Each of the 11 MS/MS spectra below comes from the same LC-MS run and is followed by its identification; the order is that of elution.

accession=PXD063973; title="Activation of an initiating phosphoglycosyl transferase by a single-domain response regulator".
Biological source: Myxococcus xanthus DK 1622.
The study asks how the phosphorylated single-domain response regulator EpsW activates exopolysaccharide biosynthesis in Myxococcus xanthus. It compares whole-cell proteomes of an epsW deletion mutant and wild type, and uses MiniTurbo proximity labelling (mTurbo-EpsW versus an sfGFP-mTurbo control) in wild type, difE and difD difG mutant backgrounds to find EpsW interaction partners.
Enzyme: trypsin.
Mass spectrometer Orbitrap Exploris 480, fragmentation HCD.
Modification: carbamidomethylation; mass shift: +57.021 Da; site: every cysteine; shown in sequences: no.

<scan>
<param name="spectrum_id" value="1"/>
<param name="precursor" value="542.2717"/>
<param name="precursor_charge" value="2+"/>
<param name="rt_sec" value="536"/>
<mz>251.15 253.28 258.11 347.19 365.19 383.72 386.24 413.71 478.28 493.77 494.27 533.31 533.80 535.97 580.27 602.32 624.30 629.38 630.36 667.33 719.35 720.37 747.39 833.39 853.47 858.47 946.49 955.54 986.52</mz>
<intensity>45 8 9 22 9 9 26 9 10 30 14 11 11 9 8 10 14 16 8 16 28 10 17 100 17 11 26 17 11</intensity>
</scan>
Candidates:
#1 HINPQTSMR [0.90]
Backbone bonds with an ion: 3 of 8 | Precursor neutral mass: 1082.529 Da
Ions assigned: 833.39 = y7, 251.15 = b2, 719.35 = y6, 946.49 = y8, 347.19 = b3-H2O, 365.19 = b3

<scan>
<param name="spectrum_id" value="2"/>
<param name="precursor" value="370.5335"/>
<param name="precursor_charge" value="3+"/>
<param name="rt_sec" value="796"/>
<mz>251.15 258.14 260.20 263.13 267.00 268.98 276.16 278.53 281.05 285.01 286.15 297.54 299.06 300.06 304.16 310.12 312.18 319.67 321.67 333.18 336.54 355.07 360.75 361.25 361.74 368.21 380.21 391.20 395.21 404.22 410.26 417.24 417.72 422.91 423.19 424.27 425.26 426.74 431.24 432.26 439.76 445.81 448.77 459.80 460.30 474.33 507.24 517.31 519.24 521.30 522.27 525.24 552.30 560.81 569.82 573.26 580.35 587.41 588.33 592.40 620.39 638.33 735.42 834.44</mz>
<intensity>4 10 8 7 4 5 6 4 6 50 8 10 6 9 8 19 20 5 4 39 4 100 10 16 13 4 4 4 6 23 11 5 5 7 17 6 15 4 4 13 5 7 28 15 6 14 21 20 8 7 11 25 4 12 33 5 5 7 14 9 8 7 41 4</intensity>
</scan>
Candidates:
#1 GHDIVYIHR [0.90]
Backbone bonds with an ion: 5 of 8 | Precursor neutral mass: 1108.579 Da
Ions assigned: 312.18 = y2, 310.12 = b3, 423.19 = b4, 425.26 = y3, 588.33 = y4, 522.27 = b5, 286.15 = y4-NH3++, 395.21 = a4
Probable second peptide in the scan: SKGDHIITLK (3+, m/z 371.22): 260.20 = y2, 474.33 = y4, 525.24 = b5, 587.41 = y5, 638.33 = b6

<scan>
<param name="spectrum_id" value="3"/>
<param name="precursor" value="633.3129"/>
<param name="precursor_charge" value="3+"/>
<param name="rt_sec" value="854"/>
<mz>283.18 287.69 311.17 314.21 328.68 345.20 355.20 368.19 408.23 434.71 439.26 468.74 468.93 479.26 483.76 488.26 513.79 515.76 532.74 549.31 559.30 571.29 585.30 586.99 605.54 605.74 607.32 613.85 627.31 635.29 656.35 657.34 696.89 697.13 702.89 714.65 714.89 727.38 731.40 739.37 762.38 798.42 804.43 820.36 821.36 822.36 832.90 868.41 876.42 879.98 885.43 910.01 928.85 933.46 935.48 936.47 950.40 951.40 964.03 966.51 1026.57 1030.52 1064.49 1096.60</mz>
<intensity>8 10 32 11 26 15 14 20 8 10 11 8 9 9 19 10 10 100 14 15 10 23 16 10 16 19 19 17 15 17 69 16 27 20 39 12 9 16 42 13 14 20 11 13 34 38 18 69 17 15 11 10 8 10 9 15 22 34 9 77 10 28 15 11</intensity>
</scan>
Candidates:
#1 GEERIPGEPEDDRALSK [0.98]
Backbone bonds with an ion: 9 of 16 | Precursor neutral mass: 1896.917 Da
Ions assigned: 515.76 = y9++, 868.41 = b8, 1030.52 = y9, 571.29 = y15+++, 832.90 = b15++, 876.42 = b16++, 585.30 = b5, 627.31 = prec-H2O+++, 345.20 = y6++, 739.37 = b7, 933.46 = y8, 287.69 = y5++, 434.71 = b8++
Probable second peptide in the scan: AAPAAPAAQPKPPAPAPEKPAAAKPAAAPAQAGGR (5+, m/z 633.95): 311.17 = b4, 479.26 = b6, 488.26 = y5, 559.30 = y6, 656.35 = y7, 727.38 = y8, 798.42 = y9, 966.51 = y11

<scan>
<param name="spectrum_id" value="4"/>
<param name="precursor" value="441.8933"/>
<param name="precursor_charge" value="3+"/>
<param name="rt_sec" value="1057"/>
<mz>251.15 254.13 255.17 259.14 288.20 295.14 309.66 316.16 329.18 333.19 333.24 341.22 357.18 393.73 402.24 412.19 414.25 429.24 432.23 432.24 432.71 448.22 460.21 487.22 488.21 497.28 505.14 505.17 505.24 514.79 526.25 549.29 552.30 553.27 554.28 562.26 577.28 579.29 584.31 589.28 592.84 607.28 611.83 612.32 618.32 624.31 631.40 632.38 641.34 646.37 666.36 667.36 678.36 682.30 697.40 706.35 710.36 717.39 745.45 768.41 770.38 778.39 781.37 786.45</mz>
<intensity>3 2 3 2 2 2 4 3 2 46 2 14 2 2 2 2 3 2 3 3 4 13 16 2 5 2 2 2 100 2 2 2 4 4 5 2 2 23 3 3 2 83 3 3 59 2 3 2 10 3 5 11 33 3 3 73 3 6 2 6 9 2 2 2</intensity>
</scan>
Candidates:
#1 RDTSFVLGDGTR [0.99]
Backbone bonds with an ion: 6 of 11 | Precursor neutral mass: 1322.658 Da
Ions assigned: 505.24 = y5, 607.28 = b5, 706.35 = b6, 618.32 = y6, 333.19 = y3, 678.36 = a6, 579.29 = a5, 460.21 = b4, 448.22 = y4, 717.39 = y7, 488.21 = y5-NH3, 309.66 = y6++, 589.28 = b5-H2O, 316.16 = y3-NH3, 487.22 = y5-H2O, 295.14 = b5-H2O++, 259.14 = y2-NH3, 254.13 = b2-H2O

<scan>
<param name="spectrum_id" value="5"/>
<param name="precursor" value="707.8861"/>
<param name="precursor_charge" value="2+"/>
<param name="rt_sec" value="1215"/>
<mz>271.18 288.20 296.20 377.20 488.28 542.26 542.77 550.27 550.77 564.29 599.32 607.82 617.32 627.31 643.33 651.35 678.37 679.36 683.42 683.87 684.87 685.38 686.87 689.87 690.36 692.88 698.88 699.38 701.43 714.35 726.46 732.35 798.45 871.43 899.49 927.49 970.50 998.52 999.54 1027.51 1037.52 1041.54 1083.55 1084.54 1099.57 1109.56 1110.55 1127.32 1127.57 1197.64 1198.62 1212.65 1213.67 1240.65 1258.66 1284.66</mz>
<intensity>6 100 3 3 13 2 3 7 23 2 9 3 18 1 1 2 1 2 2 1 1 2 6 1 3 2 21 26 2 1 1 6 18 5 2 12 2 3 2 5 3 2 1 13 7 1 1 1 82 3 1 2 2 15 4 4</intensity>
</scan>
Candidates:
#1 LSLGGVRDEAEIR [0.99]
Backbone bonds with an ion: 8 of 12 | Precursor neutral mass: 1413.758 Da
Ions assigned: 288.20 = y2, 1127.57 = b11, 699.38 = prec-NH3++, 698.88 = prec-H2O++, 617.32 = y5, 798.45 = b8, 1240.65 = b12, 1084.54 = y10-NH3, 488.28 = y4, 927.49 = b9, 599.32 = y5-H2O, 1099.57 = a11, 271.18 = y2-NH3, 732.35 = y6, 871.43 = y7-NH3, 1027.51 = y9-NH3, 1284.66 = y12-NH3, 998.52 = b10, 296.20 = b3-H2O, 607.82 = y11++, 542.77 = y10-NH3++, 564.29 = b11++, 970.50 = y8-NH3, 1212.65 = a12, 683.42 = b7, 651.35 = y12++, 899.49 = a9, 1110.55 = b11-NH3, 714.35 = y6-H2O, 1109.56 = b11-H2O, 1083.55 = y10-H2O

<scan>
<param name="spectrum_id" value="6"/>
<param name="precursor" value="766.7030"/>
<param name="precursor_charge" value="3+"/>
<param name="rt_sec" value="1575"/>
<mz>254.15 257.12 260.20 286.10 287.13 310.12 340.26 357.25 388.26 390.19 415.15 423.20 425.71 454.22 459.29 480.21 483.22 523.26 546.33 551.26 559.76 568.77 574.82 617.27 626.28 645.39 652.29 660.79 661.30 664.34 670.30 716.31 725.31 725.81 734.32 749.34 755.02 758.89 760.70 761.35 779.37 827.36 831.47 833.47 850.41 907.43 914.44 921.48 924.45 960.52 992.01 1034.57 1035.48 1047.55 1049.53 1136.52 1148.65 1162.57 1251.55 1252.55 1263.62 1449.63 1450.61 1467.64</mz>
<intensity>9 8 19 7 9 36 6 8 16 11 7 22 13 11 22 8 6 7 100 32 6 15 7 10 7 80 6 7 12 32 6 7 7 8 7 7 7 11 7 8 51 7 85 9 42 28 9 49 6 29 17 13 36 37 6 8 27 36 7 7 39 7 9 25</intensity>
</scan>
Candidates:
#1 DGHIGAIDAGQTDSEWVSAQLK [0.99]
Backbone bonds with an ion: 17 of 21 | Precursor neutral mass: 2297.087 Da
Ions assigned: 546.33 = y5, 831.47 = y7, 645.39 = y6, 779.37 = b8, 850.41 = b9, 1263.62 = y11, 1047.55 = y9, 1035.48 = b11, 1162.57 = y10, 310.12 = b3, 664.34 = b7, 551.26 = b6, 960.52 = y8, 907.43 = b10, 1467.64 = b15, 459.29 = y4, 423.20 = b4, 260.20 = y2, 388.26 = y3, 568.77 = b12++, 425.71 = b9++, 454.22 = b10++, 390.19 = b8++, 617.27 = b13-H2O++, 287.13 = GQT internal, 1450.61 = b15-NH3, 257.12 = AGQ internal, 1136.52 = b12, 761.35 = b8-H2O, 725.81 = b15-NH3++, 1252.55 = b13 isotope, 660.79 = b14-H2O++, 1251.55 = b13, 760.70 = prec-H2O+++, 1449.63 = b15-H2O, 827.36 = b16++, 626.28 = b13++, 734.32 = b15++, 725.31 = b15-H2O++, 559.76 = b12-H2O++

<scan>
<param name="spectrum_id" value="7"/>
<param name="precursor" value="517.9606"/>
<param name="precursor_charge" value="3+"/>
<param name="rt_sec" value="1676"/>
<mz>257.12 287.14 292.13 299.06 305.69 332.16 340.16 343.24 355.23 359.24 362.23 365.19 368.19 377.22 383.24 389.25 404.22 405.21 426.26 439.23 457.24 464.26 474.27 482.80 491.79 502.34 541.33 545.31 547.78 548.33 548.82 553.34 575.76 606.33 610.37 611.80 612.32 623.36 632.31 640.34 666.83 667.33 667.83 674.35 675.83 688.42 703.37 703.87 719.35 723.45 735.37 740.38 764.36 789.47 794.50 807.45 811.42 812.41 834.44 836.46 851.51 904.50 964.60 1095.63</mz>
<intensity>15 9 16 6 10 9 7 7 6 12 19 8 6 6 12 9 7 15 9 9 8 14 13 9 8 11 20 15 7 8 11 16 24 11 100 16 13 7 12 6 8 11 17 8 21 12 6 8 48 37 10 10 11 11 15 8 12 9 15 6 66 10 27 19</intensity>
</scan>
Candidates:
#1 AGQTVMLGALGGLHVK [0.99]
Backbone bonds with an ion: 10 of 15 | Precursor neutral mass: 1550.860 Da
Ions assigned: 610.37 = y6, 851.51 = y9, 723.45 = y7, 964.60 = y10, 1095.63 = y11, 362.23 = y7++, 553.34 = y5, 257.12 = b3, 794.50 = y8, 811.42 = b9-H2O, 383.24 = y3, 548.82 = y11++ isotope, 305.69 = y6++, 740.38 = b8-H2O, 482.80 = y10++, 439.23 = b5-H2O, 332.16 = TVM internal, 812.41 = b9-NH3, 426.26 = y9++, 457.24 = b5, 548.33 = y11++, 365.19 = GGLH internal, 703.87 = b15++ isotope, 340.16 = b4-H2O, 703.37 = b15++, 355.23 = LGAL internal

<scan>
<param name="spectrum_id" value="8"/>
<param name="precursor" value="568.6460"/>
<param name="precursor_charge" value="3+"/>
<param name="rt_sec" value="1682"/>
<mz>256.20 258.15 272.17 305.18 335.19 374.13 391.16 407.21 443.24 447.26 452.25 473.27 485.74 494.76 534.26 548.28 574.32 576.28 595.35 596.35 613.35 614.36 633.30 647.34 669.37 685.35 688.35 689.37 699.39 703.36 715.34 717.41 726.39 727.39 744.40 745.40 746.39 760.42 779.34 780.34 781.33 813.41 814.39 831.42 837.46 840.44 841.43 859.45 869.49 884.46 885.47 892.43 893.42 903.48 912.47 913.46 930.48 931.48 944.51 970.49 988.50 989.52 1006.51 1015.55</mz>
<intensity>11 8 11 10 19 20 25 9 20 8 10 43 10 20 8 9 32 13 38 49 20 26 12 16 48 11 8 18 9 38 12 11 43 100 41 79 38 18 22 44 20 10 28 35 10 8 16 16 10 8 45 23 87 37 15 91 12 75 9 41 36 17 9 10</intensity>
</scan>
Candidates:
#1 IIYAVEALQETPAASK [0.90]
Backbone bonds with an ion: 7 of 15 | Precursor neutral mass: 1702.916 Da
Ions assigned: 473.27 = y5, 703.36 = y7, 831.42 = y8, 574.32 = y6, 814.39 = y8-NH3, 760.42 = b7, 685.35 = y7-H2O, 813.41 = y8-H2O, 305.18 = y3, 1015.55 = y10, 407.21 = y8-H2O++, 944.51 = y9

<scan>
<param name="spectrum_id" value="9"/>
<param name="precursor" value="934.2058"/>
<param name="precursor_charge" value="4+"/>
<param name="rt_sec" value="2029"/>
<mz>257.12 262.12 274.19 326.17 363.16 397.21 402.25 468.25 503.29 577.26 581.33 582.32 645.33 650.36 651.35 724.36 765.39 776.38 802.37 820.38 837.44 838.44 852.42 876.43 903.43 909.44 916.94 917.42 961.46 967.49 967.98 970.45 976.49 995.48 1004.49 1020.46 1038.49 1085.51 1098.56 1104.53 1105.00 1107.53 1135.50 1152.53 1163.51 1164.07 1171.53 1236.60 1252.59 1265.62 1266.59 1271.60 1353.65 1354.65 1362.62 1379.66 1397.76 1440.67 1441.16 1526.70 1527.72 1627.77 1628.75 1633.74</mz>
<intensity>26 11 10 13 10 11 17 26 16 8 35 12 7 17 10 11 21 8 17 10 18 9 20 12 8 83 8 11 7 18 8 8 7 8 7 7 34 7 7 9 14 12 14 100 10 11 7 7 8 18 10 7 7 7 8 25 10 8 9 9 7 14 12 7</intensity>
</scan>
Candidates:
#1 GAQPVEAAIPFEHTTSGLNSVTFNINEGSDFTGAVR [0.90]
Backbone bonds with an ion: 17 of 35 | Precursor neutral mass: 3732.794 Da
Ions assigned: 1152.53 = y11, 909.44 = y9, 581.33 = PVEAAI internal, 1038.49 = y10, 257.12 = b3, 468.25 = PVEAA internal, 1379.66 = y13, 765.39 = y7, 852.42 = y8, 837.44 = b9, 1265.62 = y12, 402.25 = y4, 650.36 = y6, 503.29 = y5, 1135.50 = y11-NH3, 1627.77 = y15, 326.17 = PVE internal, 724.36 = b8, 397.21 = PVEA internal, 262.12 = FN internal, 274.19 = y2, 1526.70 = y14, 1104.53 = b22++, 1362.62 = y13-NH3, 1440.67 = y27-NH3++, 995.48 = b20-H2O++, 1020.46 = y10-H2O, 1004.49 = b20++

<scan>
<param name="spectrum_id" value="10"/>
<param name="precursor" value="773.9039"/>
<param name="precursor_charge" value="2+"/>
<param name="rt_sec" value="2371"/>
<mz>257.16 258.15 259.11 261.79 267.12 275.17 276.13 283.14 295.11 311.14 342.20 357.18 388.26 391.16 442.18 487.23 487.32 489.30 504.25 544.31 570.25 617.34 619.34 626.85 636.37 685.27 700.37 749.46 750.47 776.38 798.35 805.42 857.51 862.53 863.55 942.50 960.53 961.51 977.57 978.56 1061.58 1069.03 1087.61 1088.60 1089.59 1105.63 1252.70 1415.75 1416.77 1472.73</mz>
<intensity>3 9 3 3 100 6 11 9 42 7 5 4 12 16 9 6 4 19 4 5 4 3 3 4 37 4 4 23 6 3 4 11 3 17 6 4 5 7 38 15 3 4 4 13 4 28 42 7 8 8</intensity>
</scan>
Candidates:
#1 MYFQDLIFTLQK [0.99]
Backbone bonds with an ion: 10 of 11 | Precursor neutral mass: 1545.793 Da
Ions assigned: 267.12 = a2, 295.11 = b2, 1252.70 = y10, 977.57 = y8, 636.37 = y5, 1105.63 = y9, 749.46 = y6, 489.30 = y4, 862.53 = y7, 391.16 = FQD internal, 1088.60 = y9-NH3, 388.26 = y3, 276.13 = FQ internal, 442.18 = b3, 283.14 = YF-CO internal, 258.15 = y2-NH3, 311.14 = YF internal, 1415.75 = y11, 275.17 = y2, 544.31 = y9-H2O++, 342.20 = DLI internal, 960.53 = y8-NH3, 504.25 = FQDL internal, 798.35 = b6, 357.18 = QDL internal, 570.25 = b4, 626.85 = y10++, 1087.61 = y9-H2O, 685.27 = b5, 257.16 = y2-H2O, 619.34 = y5-NH3

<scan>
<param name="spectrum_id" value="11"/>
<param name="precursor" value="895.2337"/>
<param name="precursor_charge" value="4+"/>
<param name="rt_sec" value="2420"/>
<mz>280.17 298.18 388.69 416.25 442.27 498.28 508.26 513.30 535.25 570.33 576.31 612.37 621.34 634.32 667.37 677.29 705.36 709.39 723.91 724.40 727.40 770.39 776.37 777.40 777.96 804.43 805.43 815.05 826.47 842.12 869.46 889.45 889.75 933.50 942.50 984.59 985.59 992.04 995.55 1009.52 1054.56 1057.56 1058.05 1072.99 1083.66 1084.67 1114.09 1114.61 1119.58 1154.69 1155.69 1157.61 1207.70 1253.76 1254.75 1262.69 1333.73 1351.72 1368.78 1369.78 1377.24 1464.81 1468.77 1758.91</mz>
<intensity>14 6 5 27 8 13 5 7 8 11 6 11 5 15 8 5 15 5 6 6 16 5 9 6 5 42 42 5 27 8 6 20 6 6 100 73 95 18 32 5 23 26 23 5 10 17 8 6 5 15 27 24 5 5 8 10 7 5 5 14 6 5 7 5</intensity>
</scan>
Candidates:
#1 GITGLADVVPMPISIMVPGGAQHEVIPANTPVPATK [0.90]
Backbone bonds with an ion: 14 of 35 | Precursor neutral mass: 3576.906 Da
Ions assigned: 942.50 = y19++, 995.55 = y10, 826.47 = b9, 416.25 = y4, 1057.56 = y21++, 1157.61 = y23++, 1054.56 = b11, 992.04 = y20++, 727.40 = b8, 498.28 = y10++, 612.37 = y6, 1262.69 = y25++, 1114.09 = y22++, 442.27 = b5, 842.12 = y25+++, 1333.73 = b14-H2O, 513.30 = b6, 298.18 = y6-NH3++, 933.50 = y19-H2O++, 709.39 = b8-H2O, 1207.70 = y12, 1351.72 = b14, 1464.81 = b15
Probable second peptide in the scan: SFGKDVAVPPILEFLR (2+, m/z 894.50): 535.25 = b5, 634.32 = b6, 705.36 = b7, 804.43 = b8, 984.59 = y8, 1083.66 = y9, 1253.76 = y11, 1368.78 = y12